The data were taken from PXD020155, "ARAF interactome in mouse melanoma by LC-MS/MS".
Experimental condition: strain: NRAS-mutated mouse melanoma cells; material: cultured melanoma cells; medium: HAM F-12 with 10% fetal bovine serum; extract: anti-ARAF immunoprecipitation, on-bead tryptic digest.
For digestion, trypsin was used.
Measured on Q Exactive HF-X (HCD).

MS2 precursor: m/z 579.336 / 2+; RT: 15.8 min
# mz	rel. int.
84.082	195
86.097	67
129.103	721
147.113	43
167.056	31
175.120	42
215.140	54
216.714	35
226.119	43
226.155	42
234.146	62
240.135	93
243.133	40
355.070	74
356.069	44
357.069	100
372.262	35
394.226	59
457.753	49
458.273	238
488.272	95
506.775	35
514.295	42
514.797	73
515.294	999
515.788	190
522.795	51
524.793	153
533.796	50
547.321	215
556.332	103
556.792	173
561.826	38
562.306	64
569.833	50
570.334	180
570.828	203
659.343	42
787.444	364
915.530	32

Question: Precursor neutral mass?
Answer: In daltons, 1156.657, from (m/z − 1.00728) × 2.

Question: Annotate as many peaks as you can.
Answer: 84.082 (Imm-K-NH3), 86.097 (Imm-L/I), 129.103 (y1-H2O), 147.113 (y1), 215.140 (a2), 234.146 (y2), 243.133 (b2), 394.226 (y7++), 458.273 (y8++), 522.795 (y9++), 570.334 (p-H2O++), 570.828 (p-NH3++), 787.444 (y7)

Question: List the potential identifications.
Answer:
  LEKPKGRDSK (99%)

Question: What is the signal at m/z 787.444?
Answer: m/z 787.444 = y7; the last 7 residues (PKGRDSK), charge 1+.

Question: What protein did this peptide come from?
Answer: Nucleolin (Ncl, P09405), residues 380 to 389.

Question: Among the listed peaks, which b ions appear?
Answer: b2.